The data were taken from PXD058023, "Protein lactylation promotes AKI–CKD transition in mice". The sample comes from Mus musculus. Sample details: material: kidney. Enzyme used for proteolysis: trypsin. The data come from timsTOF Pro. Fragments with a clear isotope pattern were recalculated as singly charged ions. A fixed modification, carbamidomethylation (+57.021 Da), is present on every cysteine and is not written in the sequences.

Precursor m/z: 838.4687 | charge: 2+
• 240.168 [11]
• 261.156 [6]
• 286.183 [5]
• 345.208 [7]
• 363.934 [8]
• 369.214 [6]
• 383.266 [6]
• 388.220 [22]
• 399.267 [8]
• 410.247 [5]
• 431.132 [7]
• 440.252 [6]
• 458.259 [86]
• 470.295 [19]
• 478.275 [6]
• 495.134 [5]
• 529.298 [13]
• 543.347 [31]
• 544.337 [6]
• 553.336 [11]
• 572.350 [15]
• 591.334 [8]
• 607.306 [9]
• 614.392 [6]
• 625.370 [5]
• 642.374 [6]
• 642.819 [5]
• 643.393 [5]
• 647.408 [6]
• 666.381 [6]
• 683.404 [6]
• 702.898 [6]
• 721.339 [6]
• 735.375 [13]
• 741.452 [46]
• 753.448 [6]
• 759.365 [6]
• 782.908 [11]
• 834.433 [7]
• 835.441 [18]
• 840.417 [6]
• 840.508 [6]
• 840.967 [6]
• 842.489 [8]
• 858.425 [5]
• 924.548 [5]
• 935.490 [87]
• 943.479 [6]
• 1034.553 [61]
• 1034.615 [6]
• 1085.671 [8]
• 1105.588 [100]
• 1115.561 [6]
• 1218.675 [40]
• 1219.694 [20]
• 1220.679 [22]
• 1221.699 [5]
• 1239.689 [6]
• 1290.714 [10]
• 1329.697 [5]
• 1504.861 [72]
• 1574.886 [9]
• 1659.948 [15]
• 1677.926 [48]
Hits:
* TAK(+86.04)AIAVTVQEMVTK (90%)
Formula: C73H130N18O24S
Theoretical neutral mass: 1674.9226 Da
Explained intensity: 52%
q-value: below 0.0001
Protein: Talin-1 (Tln1, P26039)
Order not shown by the fragments: A2-A4, V13-K15
Identified fragments: 478.275 (y4), 607.306 (y5 +E), 735.375 (y6 +Q), 834.433 (y7 +V), 935.490 (y8 +T), 1034.553 (y9 +V), 1105.588 (y10 +A), 1218.675 (y11 +I), 1574.886 (y14 +AK(+86.04)A), 458.259 (b4), 642.374 (b6 +IA), 741.452 (b7 +V), 842.489 (b8 +T), 1329.697 (b12), 369.214 (b3-H2O), 440.252 (b4-H2O), 553.336 (b5-H2O), 924.548 (b9-NH3), 591.334 (b11-NH3²⁺), 470.295 (internal AK(+86.04)AI)